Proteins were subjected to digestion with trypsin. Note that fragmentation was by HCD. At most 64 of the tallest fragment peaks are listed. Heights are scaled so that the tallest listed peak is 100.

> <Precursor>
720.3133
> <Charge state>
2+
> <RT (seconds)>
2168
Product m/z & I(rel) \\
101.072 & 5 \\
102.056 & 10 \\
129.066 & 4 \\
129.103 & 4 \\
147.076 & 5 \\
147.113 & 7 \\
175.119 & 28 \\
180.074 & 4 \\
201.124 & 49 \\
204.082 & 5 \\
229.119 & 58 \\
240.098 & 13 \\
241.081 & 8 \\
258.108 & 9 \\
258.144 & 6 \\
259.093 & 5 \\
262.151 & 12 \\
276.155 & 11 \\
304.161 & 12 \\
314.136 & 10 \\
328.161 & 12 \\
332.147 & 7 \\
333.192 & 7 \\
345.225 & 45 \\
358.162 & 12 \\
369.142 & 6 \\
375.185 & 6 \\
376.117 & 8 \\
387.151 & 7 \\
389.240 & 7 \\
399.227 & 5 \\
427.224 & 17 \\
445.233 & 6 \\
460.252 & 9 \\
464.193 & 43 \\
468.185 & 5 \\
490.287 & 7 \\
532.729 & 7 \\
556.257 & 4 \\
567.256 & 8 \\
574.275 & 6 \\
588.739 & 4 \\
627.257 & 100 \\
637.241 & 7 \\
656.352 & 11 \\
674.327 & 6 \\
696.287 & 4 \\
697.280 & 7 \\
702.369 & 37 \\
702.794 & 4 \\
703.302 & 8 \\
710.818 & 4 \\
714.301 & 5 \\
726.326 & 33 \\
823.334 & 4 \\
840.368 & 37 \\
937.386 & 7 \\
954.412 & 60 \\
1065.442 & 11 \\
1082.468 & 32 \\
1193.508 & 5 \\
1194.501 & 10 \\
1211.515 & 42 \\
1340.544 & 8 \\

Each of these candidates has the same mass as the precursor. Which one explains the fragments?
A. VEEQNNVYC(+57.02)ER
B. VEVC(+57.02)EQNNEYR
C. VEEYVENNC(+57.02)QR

A.

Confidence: 99%
Peak assignments: {"y4": 627.26, "y7": 954.41, "b2": 229.12, "a2": 201.12, "y3": 464.19, "y9": 1211.52, "y6": 840.37, "y5": 726.33, "y8": 1082.47, "y1": 175.12, "internal EQ-H2O": 240.10, "y2": 304.16, "internal NNV": 328.16, "b3": 358.16, "y8-NH3": 1065.44, "immonium E": 102.06, "internal EQ": 258.11, "y10": 1340.54, "internal EE-H2O": 241.08, "b6-NH3": 697.28, "y7-NH3": 937.39, "internal EEQ": 387.15, "y8-H2O++": 532.73, "internal EEQ-H2O": 369.14, "y9-H2O": 1193.51, "immonium Q": 101.07, "b6": 714.30, "internal EE": 259.09}